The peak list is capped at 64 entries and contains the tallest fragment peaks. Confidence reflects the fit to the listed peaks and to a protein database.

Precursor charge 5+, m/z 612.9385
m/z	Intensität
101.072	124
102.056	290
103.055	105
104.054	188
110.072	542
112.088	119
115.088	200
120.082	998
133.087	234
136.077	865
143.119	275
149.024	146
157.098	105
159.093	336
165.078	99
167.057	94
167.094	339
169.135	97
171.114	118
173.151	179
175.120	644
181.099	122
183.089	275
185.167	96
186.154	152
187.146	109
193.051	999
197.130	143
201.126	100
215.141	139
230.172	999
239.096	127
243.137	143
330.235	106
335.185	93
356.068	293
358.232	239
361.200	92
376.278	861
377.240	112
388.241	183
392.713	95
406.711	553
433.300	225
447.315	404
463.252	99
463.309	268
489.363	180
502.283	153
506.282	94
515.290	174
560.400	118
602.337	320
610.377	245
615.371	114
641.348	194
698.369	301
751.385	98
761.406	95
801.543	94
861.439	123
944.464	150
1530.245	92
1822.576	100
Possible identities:
  (+229.16)-QPADGYTIVMGAVATHAINPTLFSK(+229.16)	90%
Calculated mass: 3059.6520 Da
Precursor error: +1.4 ppm
Explained intensity: 39%
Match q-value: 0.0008
Source protein: Probable extra-cytoplasmic solute receptor (H16_A2772, Q0K820)
Protein's organism: Cupriavidus necator
Observed mass: 3059.656 Da
Assigned peaks: 101.072 imm. Q, 104.054 imm. M, 110.072 imm. H, 120.082 imm. F, 136.077 imm. Y, 230.172 tag ion, 330.235 a1, 358.232 b1, 376.278 y1, 463.309 y2, 610.377 y3, 641.348 b4, 698.369 b5, 861.439 b6, 944.464 b7-18

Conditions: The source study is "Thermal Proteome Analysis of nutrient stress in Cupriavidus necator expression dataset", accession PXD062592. Material from Cupriavidus necator H16 was analysed. Sample conditions: strain: H16; material: cells. The proteins underwent trypsin digestion. The instrument used was Q Exactive. Note that fragments of known charge are reported as if singly charged.